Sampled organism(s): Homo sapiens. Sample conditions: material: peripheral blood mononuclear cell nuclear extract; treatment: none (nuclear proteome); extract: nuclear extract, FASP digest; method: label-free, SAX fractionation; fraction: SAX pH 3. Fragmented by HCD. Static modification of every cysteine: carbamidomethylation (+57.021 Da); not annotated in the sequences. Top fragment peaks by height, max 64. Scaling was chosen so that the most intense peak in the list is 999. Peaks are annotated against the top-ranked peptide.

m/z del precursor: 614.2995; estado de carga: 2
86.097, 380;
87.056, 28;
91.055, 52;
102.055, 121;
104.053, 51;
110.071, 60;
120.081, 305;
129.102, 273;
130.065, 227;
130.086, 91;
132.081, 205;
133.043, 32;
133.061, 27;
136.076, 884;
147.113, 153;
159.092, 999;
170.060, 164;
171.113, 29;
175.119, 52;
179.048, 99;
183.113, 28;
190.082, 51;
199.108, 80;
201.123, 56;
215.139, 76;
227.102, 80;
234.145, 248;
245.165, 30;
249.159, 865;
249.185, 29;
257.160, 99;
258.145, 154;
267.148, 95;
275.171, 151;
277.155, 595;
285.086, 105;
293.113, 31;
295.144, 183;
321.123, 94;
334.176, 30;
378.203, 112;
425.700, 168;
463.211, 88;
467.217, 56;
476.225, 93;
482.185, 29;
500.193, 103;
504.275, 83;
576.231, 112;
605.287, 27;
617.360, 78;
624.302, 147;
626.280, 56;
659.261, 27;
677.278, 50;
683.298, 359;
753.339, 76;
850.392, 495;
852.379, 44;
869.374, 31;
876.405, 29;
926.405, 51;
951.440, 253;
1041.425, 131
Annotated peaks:
147.113: y1 +K
275.171: y2 +Q
624.302: y5 +SFD
753.339: y6 +E
850.392: y7 +P
425.700: y7++
951.440: y8 +T
476.225: y8++
277.155: b2 +YL
378.203: b3 +T
129.102: y1-H2O
130.086: y1-NH3
257.160: y2-H2O
258.145: y2-NH3
467.217: y8-H2O++
249.159: a2
605.287: parent-H2O++
171.113: int TP-CO
199.108: int TP
215.139: int LT
227.102: int PE
576.231: int PESFD
86.097: imm(L/I)
102.055: imm(E)
120.081: imm(F)
136.076: imm(Y)
First choice: YLTPESFDQK [99%]
Precursor error: +2.1 ppm; Share of listed intensity explained: 59%; Bonds covered: 6 of 9; Source protein: Beta-parvin (PARVB, Q9HBI1); Taxon: Homo sapiens